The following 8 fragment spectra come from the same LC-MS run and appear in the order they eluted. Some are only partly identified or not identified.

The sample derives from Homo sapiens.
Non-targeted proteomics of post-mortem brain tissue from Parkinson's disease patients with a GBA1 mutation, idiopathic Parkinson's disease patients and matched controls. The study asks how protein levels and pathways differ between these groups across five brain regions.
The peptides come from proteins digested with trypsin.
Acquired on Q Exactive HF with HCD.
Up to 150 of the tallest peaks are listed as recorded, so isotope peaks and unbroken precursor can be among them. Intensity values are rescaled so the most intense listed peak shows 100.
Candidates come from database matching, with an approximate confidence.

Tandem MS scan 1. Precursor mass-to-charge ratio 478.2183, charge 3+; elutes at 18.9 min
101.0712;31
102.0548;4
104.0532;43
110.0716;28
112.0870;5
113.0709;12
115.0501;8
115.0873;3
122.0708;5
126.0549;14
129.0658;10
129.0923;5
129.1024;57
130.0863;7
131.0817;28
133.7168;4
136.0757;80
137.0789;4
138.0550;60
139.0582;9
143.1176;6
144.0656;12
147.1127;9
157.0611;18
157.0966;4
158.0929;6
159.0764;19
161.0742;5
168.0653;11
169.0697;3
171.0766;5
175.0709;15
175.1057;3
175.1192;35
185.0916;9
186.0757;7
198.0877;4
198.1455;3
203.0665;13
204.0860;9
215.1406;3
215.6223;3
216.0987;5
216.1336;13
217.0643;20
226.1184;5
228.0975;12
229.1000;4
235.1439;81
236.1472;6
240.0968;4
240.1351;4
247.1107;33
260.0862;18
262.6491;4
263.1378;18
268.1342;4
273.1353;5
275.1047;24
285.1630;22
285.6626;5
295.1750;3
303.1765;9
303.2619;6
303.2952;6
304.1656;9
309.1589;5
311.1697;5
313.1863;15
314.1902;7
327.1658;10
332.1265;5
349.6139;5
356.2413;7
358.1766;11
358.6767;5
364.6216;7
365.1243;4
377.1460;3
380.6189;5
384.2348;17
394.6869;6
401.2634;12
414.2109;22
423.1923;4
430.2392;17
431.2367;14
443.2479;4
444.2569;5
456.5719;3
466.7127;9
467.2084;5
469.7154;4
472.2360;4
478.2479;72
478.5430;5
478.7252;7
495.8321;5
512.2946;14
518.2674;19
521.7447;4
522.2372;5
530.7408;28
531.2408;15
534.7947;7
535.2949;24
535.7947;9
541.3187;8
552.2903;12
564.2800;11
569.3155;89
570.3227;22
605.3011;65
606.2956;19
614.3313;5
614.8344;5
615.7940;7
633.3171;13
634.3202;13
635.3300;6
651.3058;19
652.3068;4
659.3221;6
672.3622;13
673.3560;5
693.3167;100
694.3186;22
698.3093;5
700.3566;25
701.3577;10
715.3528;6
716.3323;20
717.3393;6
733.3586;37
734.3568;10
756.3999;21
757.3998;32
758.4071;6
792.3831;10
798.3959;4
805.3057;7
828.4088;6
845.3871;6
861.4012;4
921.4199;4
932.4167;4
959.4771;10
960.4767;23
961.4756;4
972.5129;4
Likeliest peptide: SDGLGASGHSSSTNR (prob. 90%)
Explained peaks:
110.07  immonium H
112.09  immonium R-17
158.09  y1-17
175.07  a2
175.12  y1
203.07  b2
260.09  b3
394.69  y7^2
423.19  y8^2
466.71  y9^2
530.74  y11^2
531.24  y11^2 M+1
564.28  y5
615.79  y13^2
651.31  y6
652.31  y6 M+1
845.39  y8
932.42  y9
Looks chimeric with: RQVQGMQSSQQR (3+), giving y2 303.18, b3 384.23, y3 431.24, b4 512.29, y4 518.27, b5 569.32, y5 605.30, b6 700.36, y6 733.36, y8 921.42

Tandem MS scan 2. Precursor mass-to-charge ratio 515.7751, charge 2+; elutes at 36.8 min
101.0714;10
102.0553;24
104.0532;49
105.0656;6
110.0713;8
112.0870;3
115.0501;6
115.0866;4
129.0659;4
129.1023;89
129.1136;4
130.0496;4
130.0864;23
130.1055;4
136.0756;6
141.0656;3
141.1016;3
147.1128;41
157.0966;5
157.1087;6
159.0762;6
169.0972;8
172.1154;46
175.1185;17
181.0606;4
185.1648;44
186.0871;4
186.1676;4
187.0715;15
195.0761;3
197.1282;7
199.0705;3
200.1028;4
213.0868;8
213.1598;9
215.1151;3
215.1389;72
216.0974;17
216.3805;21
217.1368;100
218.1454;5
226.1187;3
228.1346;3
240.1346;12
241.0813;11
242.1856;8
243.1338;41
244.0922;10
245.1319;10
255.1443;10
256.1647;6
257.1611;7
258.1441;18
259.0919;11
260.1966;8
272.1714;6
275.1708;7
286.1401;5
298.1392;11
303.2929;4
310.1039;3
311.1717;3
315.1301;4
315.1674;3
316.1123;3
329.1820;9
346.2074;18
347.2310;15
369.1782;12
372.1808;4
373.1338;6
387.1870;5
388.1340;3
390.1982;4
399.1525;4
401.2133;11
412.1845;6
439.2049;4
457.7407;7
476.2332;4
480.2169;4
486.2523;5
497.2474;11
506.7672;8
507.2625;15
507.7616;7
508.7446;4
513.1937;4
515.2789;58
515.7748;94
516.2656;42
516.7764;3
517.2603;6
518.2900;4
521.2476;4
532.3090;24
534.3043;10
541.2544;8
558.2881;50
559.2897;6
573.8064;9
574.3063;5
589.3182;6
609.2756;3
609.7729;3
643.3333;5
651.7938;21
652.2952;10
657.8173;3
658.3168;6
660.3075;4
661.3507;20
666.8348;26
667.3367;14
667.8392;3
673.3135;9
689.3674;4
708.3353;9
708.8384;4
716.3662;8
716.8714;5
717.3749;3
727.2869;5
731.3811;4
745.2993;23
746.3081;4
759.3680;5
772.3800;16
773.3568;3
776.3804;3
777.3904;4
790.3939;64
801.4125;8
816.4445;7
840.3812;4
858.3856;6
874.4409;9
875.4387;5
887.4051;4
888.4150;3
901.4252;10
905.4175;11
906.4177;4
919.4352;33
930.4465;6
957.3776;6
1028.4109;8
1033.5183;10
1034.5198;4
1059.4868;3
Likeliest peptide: RPAGDYVPR (prob. 90%)
Explained peaks:
112.09  immonium R-17
129.11  a1
136.08  immonium Y
157.11  y1-18
175.12  y1
255.14  y2-17
272.17  y2
480.22  b5-17
497.25  b5
506.77  precursor-18^2
507.26  precursor-17^2
507.76  precursor-17^2 M+1
515.77  precursor^2
534.30  y4
660.31  b6
731.38  a7
759.37  b7
777.39  y7
874.44  y8
875.44  y8 M+1
Looks chimeric with: LEEEGQSLK (2+), giving y1 147.11, b2 243.13, y2 260.20, y3 347.23, y5 532.31, y6 661.35, y7 790.39, y8 919.44

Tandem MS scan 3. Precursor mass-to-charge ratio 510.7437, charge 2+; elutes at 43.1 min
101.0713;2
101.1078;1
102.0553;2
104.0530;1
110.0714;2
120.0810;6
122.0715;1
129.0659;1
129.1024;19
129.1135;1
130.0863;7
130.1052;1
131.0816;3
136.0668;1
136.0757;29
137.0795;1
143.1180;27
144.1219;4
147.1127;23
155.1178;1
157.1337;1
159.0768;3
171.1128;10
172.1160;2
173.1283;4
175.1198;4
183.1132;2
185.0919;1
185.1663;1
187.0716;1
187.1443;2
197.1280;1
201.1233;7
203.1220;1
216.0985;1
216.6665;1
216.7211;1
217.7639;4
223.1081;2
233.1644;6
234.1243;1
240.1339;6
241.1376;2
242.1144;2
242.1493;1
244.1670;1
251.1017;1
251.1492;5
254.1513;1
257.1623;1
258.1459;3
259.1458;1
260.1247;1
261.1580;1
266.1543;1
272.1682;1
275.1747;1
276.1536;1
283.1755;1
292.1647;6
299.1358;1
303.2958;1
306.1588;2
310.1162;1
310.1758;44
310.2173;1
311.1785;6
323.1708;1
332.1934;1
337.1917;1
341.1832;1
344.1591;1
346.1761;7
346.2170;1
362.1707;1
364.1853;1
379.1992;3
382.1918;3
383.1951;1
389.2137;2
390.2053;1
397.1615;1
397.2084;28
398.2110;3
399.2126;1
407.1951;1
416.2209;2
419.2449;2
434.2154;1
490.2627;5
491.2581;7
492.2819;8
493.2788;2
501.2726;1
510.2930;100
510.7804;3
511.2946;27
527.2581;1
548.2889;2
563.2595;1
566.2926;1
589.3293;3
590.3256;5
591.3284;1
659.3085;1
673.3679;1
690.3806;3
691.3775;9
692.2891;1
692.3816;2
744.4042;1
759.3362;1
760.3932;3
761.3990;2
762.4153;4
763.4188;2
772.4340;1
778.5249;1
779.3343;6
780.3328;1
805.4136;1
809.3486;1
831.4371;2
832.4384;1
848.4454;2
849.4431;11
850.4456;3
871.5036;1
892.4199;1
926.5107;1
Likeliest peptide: GALSEEQMR (prob. 90%)
Explained peaks:
101.07  a2
102.06  immonium E
104.05  immonium M
129.07  b2
129.11  immonium R
175.12  y1
242.15  b3
306.16  y2
434.22  y3
563.26  y4
779.33  y6
780.33  y6 M+1
892.42  y7
Looks chimeric with: GLSATVTGGQK (2+), giving y1 147.11, b2 171.11, b3 258.15, y3 332.19, y4 389.21, y5 490.26, y6 589.33, y7 690.38, y9 848.45

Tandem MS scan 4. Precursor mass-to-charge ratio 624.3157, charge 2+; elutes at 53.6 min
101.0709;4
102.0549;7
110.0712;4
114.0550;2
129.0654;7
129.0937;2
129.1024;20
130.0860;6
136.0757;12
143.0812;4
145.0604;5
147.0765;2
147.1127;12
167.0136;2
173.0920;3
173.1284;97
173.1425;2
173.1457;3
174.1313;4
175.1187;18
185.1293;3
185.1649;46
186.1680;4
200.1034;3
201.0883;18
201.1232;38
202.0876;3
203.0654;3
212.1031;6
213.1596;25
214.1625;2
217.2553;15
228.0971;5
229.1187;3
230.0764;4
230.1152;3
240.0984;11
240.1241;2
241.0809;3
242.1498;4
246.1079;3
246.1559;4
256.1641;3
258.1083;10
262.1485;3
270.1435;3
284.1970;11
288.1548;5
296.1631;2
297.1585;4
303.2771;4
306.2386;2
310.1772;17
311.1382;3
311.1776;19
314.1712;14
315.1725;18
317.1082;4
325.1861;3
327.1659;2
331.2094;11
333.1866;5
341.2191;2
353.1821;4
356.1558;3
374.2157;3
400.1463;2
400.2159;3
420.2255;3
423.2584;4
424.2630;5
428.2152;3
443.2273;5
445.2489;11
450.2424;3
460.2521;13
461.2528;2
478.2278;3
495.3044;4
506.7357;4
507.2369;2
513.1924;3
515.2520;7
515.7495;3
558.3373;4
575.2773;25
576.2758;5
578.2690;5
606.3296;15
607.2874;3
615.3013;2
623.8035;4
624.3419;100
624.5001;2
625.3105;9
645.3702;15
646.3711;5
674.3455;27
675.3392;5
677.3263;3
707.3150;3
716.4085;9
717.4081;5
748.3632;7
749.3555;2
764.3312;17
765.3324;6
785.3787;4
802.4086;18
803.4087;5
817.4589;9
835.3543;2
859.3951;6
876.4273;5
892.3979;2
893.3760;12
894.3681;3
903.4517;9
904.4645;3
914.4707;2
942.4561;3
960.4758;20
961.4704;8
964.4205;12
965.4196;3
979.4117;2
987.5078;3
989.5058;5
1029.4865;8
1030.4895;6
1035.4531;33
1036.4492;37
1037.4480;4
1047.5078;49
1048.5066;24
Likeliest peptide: LLGSSDSPASASR (prob. 75%); or EQIQAEQC[Carbamidomethyl]LK isolated at M+1 (prob. 15%)
Explained peaks (best match):
175.12  y1
262.15  y2
284.20  b3
315.17  y3-18
333.19  y3
420.23  y4
615.30  precursor-18^2
675.34  y7
859.40  y9-18
964.42  y10
965.42  y10 M+1

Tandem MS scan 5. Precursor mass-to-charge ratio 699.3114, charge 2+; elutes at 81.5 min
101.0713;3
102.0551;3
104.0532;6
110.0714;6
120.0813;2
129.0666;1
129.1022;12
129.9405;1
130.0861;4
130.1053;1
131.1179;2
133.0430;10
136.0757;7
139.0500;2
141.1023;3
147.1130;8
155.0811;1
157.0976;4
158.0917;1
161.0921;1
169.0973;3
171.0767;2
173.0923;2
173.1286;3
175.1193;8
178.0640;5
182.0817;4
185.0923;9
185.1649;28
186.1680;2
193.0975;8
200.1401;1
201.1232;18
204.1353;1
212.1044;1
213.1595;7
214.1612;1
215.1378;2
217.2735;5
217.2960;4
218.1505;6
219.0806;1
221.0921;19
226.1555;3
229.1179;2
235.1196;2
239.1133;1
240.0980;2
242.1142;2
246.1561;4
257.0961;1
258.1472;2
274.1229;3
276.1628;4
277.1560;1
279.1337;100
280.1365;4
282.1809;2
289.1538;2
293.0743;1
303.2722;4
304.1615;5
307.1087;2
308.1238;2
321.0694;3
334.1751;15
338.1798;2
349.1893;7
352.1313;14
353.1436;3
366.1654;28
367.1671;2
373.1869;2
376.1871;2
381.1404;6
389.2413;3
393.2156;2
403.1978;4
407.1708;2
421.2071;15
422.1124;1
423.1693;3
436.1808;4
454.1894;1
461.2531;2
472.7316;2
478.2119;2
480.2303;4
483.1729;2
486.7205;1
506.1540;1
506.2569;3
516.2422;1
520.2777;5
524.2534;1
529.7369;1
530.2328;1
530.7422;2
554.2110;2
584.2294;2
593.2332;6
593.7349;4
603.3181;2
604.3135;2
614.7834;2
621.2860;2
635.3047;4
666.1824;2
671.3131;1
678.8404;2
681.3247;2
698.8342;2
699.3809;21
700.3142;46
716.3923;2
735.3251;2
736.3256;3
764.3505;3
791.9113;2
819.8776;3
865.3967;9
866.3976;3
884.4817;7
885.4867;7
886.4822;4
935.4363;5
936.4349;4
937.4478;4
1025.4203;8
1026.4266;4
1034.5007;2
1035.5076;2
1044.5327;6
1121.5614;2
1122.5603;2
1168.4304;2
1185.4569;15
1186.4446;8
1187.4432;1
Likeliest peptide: VIC[Carbamidomethyl]C[Carbamidomethyl]TEDMLEK (prob. 99%)
Explained peaks:
102.06  immonium E
104.05  immonium M
129.10  y1-18
130.09  y1-17
130.11  y1-18 M+1
133.04  immonium C(cam)
147.11  y1
185.16  a2
186.17  a2 M+1
213.16  b2
214.16  b2 M+1
258.15  y2-18
373.19  b3
389.24  y3
520.28  y4
584.23  y9-18^2
593.23  y9^2
593.73  y9^2 M+1
635.30  y5
764.35  y6
865.40  y7
866.40  y7 M+1
1025.42  y8
1026.43  y8 M+1
1168.43  y9-17
1185.46  y9

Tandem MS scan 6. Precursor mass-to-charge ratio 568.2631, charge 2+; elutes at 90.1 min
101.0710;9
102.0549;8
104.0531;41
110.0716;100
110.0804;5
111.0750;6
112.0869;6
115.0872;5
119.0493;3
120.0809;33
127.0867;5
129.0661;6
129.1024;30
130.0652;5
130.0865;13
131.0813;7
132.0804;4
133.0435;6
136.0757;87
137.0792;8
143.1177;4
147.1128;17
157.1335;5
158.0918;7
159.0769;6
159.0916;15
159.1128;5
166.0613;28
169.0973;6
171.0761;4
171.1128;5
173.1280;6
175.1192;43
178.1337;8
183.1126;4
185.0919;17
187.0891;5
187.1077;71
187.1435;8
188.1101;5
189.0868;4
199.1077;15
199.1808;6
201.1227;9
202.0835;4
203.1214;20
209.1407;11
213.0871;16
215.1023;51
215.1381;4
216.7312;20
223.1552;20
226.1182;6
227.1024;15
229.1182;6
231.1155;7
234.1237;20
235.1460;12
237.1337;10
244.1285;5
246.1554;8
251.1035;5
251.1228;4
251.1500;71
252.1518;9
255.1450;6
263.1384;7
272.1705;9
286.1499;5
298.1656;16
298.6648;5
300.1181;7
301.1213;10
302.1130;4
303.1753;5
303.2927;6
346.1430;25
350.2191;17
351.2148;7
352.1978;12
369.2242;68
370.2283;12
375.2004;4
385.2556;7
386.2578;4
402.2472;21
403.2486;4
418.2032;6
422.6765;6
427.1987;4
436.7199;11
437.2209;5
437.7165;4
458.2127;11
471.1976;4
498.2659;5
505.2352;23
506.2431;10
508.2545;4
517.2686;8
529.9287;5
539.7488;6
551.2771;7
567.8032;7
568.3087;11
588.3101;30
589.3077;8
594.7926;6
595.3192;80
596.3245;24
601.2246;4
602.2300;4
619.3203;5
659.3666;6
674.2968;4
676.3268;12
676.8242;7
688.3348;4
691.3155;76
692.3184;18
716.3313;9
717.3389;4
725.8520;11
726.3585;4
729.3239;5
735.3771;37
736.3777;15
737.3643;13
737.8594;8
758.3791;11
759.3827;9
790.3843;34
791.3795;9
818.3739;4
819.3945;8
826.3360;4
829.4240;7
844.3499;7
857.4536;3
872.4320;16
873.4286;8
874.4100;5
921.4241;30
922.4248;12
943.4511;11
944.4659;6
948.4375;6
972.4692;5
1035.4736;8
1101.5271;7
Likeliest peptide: DVMVWSNER (prob. 99%)
Explained peaks:
102.05  immonium E
104.05  immonium M
112.09  immonium R-17
158.09  y1-17
159.09  immonium W
175.12  y1
187.11  a2
188.11  a2 M+1
215.10  b2
286.15  y2-18
346.14  b3
418.20  y3
427.20  b4-18
505.24  y4
506.24  y4 M+1
691.32  y5
692.32  y5 M+1
790.38  y6
921.42  y7
922.42  y7 M+1
Looks chimeric with: LHVYSSAAHFADVAGR (3+), giving b2 251.15, y3 303.18, b3 350.22, y4 402.25, y5 517.27, y6 588.31, y7 735.38, b7 758.38, b8 829.42, y8 872.43

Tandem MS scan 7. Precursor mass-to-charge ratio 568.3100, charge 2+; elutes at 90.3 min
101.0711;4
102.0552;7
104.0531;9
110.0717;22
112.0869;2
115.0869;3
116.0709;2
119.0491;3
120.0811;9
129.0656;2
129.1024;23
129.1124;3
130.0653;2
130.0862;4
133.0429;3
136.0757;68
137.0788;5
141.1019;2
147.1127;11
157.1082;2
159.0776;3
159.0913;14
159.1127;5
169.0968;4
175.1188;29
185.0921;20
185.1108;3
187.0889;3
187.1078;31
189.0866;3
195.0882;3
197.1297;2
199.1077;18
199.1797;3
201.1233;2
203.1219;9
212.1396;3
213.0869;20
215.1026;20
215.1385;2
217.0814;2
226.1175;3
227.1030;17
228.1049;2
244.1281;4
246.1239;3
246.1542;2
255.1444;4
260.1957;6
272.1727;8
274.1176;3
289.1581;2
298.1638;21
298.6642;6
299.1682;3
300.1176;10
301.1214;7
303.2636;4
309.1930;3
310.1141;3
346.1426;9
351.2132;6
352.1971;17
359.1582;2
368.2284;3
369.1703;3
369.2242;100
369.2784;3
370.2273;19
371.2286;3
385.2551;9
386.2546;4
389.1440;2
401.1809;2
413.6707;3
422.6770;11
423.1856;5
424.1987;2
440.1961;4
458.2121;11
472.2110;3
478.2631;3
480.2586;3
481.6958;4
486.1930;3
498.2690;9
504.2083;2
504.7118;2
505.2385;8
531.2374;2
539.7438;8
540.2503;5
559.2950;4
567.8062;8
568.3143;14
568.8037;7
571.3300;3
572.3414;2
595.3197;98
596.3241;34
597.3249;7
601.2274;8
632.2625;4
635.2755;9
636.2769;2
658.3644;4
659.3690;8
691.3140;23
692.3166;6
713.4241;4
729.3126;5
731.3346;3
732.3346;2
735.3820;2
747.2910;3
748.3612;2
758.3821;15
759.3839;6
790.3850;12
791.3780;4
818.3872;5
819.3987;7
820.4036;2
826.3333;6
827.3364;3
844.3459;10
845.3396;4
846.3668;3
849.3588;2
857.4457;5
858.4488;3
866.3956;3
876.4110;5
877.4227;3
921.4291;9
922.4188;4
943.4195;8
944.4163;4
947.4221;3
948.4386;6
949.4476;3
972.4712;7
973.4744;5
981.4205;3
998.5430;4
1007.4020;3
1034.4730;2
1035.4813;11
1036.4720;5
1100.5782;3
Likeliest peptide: HGDLPDIQIK (prob. 90%)
Explained peaks:
101.07  immonium Q
110.07  immonium H
129.10  y1-18
130.09  y1-17
147.11  y1
195.09  b2
260.20  y2
310.11  b3
559.30  precursor-18^2
635.28  b6
636.28  b6 M+1
713.42  y6
748.36  b7
876.41  b8
972.47  b9-17
973.47  b9-17 M+1
998.54  y9
Looks chimeric with: VSEC[Carbamidomethyl]SWPIR (2+), giving y1 175.12, b2 187.11, y3 385.26, y4 571.33, y5 658.36, y8 1034.47

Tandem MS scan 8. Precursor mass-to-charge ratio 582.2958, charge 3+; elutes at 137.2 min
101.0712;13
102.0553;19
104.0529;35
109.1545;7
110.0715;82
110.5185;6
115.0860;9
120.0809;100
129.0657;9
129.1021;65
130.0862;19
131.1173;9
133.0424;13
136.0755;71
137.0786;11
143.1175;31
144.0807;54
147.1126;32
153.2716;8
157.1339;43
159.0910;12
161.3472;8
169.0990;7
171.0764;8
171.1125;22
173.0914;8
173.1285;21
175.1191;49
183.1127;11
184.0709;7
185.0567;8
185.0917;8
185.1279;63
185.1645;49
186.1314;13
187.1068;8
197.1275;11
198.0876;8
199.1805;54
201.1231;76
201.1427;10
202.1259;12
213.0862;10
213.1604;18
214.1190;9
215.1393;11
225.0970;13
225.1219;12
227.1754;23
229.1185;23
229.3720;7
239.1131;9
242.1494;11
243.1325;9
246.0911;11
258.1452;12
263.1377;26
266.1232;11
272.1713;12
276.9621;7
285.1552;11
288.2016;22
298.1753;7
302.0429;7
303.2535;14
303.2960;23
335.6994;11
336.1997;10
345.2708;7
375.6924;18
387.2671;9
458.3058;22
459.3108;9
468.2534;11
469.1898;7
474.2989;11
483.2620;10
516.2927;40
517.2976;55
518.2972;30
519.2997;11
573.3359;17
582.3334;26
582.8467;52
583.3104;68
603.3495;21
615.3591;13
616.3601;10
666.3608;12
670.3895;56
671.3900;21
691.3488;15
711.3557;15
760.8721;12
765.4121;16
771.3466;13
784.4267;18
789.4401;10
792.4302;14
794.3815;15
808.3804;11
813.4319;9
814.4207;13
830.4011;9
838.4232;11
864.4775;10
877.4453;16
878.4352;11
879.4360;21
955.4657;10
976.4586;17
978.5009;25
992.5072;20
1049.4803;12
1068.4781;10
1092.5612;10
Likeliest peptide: LVTDC[Carbamidomethyl]VAAMNPDAVLR (prob. 99%)
Explained peaks:
104.05  immonium M
133.04  immonium C(cam)
175.12  y1
185.16  a2
213.16  b2
288.20  y2
335.70  y6^2
387.27  y3
458.31  y4
459.31  y4 M+1
573.34  y5
670.39  y6
671.39  y6 M+1
784.43  y7
830.40  b8